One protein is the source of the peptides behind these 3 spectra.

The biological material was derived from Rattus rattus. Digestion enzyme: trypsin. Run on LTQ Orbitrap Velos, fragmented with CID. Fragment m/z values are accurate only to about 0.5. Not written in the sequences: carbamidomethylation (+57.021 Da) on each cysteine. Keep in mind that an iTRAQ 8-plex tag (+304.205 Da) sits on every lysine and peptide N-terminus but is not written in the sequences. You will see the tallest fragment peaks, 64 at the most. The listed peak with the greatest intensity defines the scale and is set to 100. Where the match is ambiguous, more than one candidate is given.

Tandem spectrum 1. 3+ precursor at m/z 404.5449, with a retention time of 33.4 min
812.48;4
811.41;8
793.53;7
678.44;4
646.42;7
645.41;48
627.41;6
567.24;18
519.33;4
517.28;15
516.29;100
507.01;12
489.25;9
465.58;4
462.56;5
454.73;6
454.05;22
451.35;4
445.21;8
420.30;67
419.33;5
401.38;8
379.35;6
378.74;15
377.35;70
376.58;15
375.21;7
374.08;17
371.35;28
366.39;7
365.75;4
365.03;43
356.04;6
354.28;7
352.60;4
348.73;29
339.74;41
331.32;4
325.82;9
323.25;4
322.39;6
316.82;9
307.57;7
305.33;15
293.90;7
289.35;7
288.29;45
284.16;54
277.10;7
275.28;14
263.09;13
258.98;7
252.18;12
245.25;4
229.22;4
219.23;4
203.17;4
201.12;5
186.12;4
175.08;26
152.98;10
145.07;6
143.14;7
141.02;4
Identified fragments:
y1 175.08
y2 288.29
y3 401.38
y3(2+) 201.12
y4 516.29
y5 645.41
b1 420.30
b2 567.24
b2(2+) 284.16
b3(2+) 348.73
b4 811.41
b6(2+) 519.33
y5-H2O 627.41
y4 iso1 517.28
y5 iso1 646.42
b4 iso1 812.48
Putative IDs:
1) DM(ox)EDLLR | confident, 99%

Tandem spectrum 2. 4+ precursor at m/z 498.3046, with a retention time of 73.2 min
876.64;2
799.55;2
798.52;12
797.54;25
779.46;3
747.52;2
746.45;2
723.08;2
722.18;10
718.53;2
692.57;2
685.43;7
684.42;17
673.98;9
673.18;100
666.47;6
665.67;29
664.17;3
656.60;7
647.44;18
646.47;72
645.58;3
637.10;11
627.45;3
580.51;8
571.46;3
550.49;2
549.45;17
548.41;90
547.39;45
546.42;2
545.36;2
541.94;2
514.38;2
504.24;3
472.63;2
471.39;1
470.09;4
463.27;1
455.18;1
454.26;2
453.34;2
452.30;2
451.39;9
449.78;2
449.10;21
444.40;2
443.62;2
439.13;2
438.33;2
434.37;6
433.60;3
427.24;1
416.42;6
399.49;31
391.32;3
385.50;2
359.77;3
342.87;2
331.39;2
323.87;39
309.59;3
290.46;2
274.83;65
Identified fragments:
y1 451.39
y2 548.41
y2(2+) 274.83
y3(2+) 331.39
y4(2+) 359.77
y10(2+) 673.18
b2 547.39
b3 646.47
b3(2+) 323.87
b8(2+) 580.51
b9(2+) 637.10
b10(2+) 665.67
b11(2+) 722.18
y1 iso1 452.30
y2 iso1 549.45
b3 iso1 647.44
Putative IDs:
1) ELVPSDTLLGLPK | confident, 99%

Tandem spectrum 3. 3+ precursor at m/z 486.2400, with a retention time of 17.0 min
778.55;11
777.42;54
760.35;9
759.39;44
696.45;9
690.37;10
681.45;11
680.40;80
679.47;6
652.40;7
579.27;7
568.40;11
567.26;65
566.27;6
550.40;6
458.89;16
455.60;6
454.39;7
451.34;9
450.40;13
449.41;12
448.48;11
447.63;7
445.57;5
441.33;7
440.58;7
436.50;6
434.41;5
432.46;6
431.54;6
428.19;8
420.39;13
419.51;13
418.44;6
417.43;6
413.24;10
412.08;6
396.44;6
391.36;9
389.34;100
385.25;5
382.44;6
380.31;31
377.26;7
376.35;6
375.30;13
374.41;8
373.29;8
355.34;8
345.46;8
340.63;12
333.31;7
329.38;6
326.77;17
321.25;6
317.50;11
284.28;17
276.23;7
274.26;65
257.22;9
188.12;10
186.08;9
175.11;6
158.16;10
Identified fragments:
y1 175.11
y3 450.40
y4 579.27
y5(2+) 340.63
b2 567.26
y1-NH3 158.16
a3 652.40
b4-H2O(2+) or y6-H2O(2+) 380.31
y6(2+) or b4(2+) 389.34
y5 or b3 680.40
y6 or b4 777.42
b2 iso1 568.40
Putative IDs:
1) DM(ox)IPTEM(ox)QR | confident, 99%

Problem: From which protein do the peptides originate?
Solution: Rho guanine nucleotide exchange factor 1 (Arhgef1, Q9Z1I6, Rattus norvegicus).

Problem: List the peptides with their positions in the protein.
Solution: ELVPSDTLLGLPK (398-410), DMIPTEMQR (554-562), DMEDLLR (606-612).

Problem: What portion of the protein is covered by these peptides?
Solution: They cover 3% of the protein, 29 of its 919 residues.